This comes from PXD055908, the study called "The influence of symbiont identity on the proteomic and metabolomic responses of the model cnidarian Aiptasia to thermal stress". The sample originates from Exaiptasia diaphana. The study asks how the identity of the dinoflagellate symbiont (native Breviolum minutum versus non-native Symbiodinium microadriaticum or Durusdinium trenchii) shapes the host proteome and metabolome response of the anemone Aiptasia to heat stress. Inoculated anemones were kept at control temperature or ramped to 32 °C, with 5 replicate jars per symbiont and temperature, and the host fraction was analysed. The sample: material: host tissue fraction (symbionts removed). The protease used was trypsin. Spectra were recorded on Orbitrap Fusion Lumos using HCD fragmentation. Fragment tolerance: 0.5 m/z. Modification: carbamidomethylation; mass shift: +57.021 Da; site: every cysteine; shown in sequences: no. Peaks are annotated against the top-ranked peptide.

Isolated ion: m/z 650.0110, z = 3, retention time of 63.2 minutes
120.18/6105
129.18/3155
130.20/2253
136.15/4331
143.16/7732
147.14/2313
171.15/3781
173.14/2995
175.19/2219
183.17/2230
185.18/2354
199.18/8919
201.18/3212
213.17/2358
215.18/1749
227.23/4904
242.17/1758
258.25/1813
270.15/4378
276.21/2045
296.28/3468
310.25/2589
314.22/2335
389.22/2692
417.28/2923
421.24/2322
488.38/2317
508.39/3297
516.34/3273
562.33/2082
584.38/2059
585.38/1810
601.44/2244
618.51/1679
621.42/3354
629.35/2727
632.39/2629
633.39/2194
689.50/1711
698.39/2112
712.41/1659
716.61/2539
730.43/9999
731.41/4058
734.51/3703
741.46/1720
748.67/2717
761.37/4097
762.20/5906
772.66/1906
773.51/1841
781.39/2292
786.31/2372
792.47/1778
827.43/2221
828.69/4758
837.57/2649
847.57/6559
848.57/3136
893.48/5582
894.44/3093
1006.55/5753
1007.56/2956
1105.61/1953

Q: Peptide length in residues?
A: 17 amino acid residues.

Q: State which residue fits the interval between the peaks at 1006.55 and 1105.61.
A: The two peaks differ by 99.06; this matches valine (V), residue mass 99.07.

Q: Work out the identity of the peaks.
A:
- y1 +K, 147.14
- y2 +Y, 310.25
- y3(2+) +D, 213.17
- y4 +H, 562.33
- y6 +PA, 730.43
- y7 +Y, 893.48
- y8 +L, 1006.55
- y9 +V, 1105.61
- y13(2+), 761.37
- y13(3+), 508.39
- b2 +IL, 227.23
- b3 +S, 314.22
- y1-H2O, 129.18
- y6-H2O, 712.41
- b3-H2O, 296.28
- a2, 199.18
- F immonium, 120.18
- Y immonium, 136.15
- y6+i, 731.41
- y7+i, 894.44
- y8+i, 1007.56

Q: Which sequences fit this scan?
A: {"ILSLPGDFVLYPAHDYK": 0.99}

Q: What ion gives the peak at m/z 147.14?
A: m/z 147.14 is labelled y1, which refers to the last residue (K), charge 1+.